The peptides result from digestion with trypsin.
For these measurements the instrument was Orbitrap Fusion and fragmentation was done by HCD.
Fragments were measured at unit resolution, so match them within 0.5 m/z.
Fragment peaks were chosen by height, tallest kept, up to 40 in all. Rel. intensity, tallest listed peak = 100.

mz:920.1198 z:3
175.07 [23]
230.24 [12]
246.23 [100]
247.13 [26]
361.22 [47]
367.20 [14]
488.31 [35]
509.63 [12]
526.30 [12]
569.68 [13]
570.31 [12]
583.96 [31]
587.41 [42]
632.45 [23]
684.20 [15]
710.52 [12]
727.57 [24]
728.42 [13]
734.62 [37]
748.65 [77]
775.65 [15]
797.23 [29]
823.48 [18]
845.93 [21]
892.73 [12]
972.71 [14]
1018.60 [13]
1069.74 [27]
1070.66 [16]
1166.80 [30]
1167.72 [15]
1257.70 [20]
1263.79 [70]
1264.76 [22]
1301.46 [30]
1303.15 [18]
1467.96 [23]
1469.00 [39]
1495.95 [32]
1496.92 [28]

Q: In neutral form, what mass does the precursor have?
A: 2757.338 Da [(m/z − 1.00728) × 3].

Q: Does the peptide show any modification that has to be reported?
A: Yes, record a TMT 6/10/11-plex tag on the N-terminus.

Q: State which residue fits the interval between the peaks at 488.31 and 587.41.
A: They sit 99.10 apart, and that matches valine (V) (residue mass 99.07).

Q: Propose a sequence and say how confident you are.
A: [+229.1629]-EEVPRPAEQTEPPPSGTPGPDDAR
Confidence: 99%
Could also be: none close

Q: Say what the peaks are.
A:
* 175.07 = y1
* 246.23 = y2
* 361.22 = y3
* 488.31 = b2
* 569.68 = b8 2+
* 583.96 = y12 2+
* 587.41 = b3
* 632.45 = y13 2+
* 684.20 = b10 2+
* 710.52 = y7-NH3
* 727.57 = y7
* 728.42 = y7 iso1
* 748.65 = b11 2+
* 797.23 = b12 2+
* 823.48 = b5-NH3
* 845.93 = b13 2+
* 972.71 = y10
* 1069.74 = y11
* 1070.66 = y11 iso1
* 1166.80 = y12
* 1167.72 = y12 iso1
* 1263.79 = y13
* 1264.76 = y13 iso1
* 1467.96 = a11
* 1495.95 = b11
* 1496.92 = b11 iso1

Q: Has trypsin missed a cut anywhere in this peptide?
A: Zero.

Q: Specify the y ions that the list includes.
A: y1, y2, y3, y7, y10, y11, y12 and y13.